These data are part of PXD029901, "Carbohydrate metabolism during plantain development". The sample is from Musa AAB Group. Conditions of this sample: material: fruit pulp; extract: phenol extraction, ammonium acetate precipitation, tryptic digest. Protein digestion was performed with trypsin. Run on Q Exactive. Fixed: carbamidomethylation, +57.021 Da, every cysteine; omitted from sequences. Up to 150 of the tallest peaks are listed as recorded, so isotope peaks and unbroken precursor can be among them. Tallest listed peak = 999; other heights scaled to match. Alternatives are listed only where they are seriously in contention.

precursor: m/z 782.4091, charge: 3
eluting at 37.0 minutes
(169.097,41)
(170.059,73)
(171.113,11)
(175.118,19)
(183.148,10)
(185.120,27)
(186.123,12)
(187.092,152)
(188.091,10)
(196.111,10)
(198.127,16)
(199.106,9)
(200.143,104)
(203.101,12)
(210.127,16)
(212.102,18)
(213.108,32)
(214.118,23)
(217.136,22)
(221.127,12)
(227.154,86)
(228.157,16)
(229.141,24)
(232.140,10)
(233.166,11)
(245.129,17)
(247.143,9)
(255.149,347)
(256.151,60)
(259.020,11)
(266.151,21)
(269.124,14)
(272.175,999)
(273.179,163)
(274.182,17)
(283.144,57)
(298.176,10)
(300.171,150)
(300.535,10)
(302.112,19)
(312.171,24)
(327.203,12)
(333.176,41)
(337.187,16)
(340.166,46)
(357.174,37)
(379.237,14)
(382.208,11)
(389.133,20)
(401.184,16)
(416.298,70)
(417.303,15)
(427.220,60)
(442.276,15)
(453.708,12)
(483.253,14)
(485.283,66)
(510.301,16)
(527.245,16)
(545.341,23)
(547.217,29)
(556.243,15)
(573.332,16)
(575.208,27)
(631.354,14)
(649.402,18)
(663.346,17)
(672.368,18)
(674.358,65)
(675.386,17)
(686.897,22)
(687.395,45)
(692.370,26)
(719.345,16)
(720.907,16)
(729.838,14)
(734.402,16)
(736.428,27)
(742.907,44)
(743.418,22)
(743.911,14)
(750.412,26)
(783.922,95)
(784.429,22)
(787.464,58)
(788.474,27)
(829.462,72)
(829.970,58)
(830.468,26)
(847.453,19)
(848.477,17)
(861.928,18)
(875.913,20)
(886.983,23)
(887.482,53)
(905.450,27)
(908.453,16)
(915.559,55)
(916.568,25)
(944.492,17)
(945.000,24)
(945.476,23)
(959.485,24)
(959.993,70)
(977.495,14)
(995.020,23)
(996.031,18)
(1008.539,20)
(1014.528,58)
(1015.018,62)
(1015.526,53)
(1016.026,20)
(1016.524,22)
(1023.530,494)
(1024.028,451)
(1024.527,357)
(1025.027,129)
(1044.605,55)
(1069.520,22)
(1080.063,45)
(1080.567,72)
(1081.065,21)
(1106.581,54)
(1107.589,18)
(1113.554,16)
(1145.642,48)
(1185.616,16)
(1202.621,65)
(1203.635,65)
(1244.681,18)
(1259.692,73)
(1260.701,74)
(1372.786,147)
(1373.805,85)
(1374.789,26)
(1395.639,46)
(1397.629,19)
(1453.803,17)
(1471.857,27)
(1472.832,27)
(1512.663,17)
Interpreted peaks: 171.113 is int IG; 200.143 is y3-NH3^2; 272.175 is a2; 273.179 is a2 M+1; 274.182 is a2 M+2; 300.171 is b2; 302.112 is int DW; 327.203 is int VLN; 389.133 is int GTDD; 401.184 is int DWV; 416.298 is y3; 417.303 is y3 M+1; 545.341 is y4; 573.332 is y9^2; 686.897 is y11^2; 736.428 is y12^2; 787.464 is y6; 788.474 is y6 M+1; 829.462 is y13^2; 829.970 is y13^2 M+1; 830.468 is y13^2 M+2; 886.983 is y14^2; 915.559 is y7; 916.568 is y7 M+1; 944.492 is y15^2; 945.000 is y15^2 M+1; 995.020 is y16^2; 1014.528 is y17-H2O^2; 1023.530 is y17^2; 1024.028 is y17^2 M+1; 1024.527 is y17^2 M+2; 1025.027 is y17^2 M+3; 1044.605 is y8; 1080.063 is y18^2; 1080.567 is y18^2 M+1; 1081.065 is y18^2 M+2; 1145.642 is y9; 1259.692 is y10; 1260.701 is y10 M+1; 1372.786 is y11; 1471.857 is y12
Match: WIGTDDWVLNTEKLEELRK
Posterior probability: 99%
Could also be: n/a
Modifications: none; Chemical formula: C106H165N27O33; Explained intensity: 56%; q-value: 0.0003; Neutral mass: 2344.205 Da; Residues the ladder does not order: L14-E15, L17-K19
Probable second peptide in the scan: AAAFPSLSFADPNVR (2+), giving 175.118 is y1; 214.118 is b3; 485.283 is y4; 905.450 is y8; 1202.621 is y11